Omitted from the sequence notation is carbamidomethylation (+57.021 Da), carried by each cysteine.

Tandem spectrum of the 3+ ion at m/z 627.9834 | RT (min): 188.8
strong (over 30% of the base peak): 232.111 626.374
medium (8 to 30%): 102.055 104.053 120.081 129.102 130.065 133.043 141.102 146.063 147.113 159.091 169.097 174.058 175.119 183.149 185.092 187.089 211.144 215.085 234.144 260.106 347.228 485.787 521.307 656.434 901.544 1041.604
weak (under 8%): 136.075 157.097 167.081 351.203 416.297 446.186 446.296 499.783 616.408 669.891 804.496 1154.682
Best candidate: CVWSPLAS[Phospho]PSTSILKR (almost certain)
Formula: C80H133N22O26PS
Calculated mass: 1880.9220 Da
Matched intensity: 63%
Cleavages seen: 7 of 15
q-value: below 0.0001
Neutral mass: 1880.928 Da
Fragment ions:
133.04 → a1
157.10 → int(SP-CO)
159.09 → imm. W
167.08 → int(SP-H2O)
175.12 → y1
183.15 → int(PL-CO)
185.09 → int(SP)
211.14 → int(PL)
232.11 → a2
260.11 → b2
416.30 → y3
446.19 → b3
485.79 → y9-H3PO4 2+
521.31 → y10-H3PO4 2+
616.41 → y5
626.37 → y12-H3PO4 2+
669.89 → y13-H3PO4 2+
804.50 → y7
901.54 → y8
1041.60 → y10-H3PO4
1154.68 → y11-H3PO4

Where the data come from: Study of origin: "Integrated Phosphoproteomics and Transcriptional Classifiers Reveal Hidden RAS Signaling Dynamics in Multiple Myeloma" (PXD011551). Sample origin: Homo sapiens. Conditions of this sample: health: multiple myeloma; strain: AMO-1; extract: phosphopeptide enrichment (Fe3+-IMAC). The proteins underwent trypsin digestion. Precursors were fragmented using HCD; instrument: Q Exactive Plus.